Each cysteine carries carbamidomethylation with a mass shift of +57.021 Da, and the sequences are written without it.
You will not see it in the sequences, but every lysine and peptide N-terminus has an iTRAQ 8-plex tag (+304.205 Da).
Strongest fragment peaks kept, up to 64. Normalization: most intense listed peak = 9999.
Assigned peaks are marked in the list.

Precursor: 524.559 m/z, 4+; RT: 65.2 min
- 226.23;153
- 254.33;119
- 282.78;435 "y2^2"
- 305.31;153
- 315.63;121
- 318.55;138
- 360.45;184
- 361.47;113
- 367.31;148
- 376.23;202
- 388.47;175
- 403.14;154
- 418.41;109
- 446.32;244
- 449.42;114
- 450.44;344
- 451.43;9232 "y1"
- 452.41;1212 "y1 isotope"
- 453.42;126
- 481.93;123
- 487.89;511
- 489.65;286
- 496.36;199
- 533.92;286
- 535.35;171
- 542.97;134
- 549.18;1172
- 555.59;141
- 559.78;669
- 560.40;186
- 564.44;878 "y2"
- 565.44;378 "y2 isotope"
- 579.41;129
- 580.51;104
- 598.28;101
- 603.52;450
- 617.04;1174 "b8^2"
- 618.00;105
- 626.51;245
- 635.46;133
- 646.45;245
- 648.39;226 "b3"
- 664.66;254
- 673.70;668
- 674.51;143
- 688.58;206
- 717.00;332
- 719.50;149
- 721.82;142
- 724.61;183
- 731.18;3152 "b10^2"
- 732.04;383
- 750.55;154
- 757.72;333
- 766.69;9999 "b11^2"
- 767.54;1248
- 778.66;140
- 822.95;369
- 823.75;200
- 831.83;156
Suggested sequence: ETLAVREELDALK, high, 99%
Molecular formula: C78[13C]14H159N23[15N]2O29
Calculated monoisotopic mass: 2094.2146 Da
Precursor neutral mass: 2094.207 Da
Order not fixed by the main ion series: E1-L3, A4-E8, L9-D10

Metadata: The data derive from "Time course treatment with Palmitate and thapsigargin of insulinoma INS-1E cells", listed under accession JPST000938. The sample was obtained from Rattus rattus. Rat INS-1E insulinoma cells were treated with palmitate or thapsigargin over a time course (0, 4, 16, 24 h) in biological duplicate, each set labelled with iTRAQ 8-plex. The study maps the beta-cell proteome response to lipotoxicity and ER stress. The sample: material: INS-1E insulinoma cells; strain: INS-1E. The digesting enzyme was trypsin. Fragmentation by CID; spectra measured on LTQ Orbitrap Velos. Fragments were measured at unit resolution, so match them within 0.5 m/z.